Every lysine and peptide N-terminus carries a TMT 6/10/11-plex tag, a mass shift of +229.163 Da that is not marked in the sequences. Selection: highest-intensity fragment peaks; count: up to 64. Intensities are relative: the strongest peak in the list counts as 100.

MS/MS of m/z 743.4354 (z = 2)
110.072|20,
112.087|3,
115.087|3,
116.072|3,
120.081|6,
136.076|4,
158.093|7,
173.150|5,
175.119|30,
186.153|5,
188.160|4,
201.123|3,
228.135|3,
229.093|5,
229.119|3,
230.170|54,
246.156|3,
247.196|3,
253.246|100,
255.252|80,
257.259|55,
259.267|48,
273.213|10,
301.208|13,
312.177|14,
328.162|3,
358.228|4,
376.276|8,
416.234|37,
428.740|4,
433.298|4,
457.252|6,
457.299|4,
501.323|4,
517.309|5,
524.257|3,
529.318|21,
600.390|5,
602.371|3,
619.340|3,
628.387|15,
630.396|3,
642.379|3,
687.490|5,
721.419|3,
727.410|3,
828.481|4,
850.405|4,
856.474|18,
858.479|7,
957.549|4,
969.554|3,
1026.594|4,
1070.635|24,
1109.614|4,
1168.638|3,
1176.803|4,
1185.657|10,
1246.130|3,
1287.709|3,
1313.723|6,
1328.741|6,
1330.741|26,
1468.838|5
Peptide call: ADLVNNLGTIAR (prob. 99%)
Modifications: only the fixed ones
Monoisotopic mass: 1484.8514 Da
Explained intensity: 38%
Backbone bonds with an ion: 8 of 11
Precursor neutral mass: 1484.856 Da
Peak assignments: 230.170 = intact tag, 416.234 = b2, 175.119 = y1, 1070.635 = y10, 529.318 = b3, 856.474 = b6, 628.387 = b4, 301.208 = b1, 273.213 = a1, 1185.657 = y11, 158.093 = y1-NH3, 858.479 = y8, 517.309 = y5, 600.390 = a4, 957.549 = y9, 1109.614 = b9-H2O, 501.323 = a3, 828.481 = a6, 630.396 = y6, 727.410 = y7-NH3, 1168.638 = y11-NH3, 112.087 = immonium R-NH3, 246.156 = y2, 328.162 = internal-VNN, 969.554 = b7

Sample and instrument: Sample organism: Lathyrus oleraceus subsp. oleraceus. Sample details: material: seed protein isolate. Digestion enzyme: trypsin. Acquisition instrument: Q Exactive.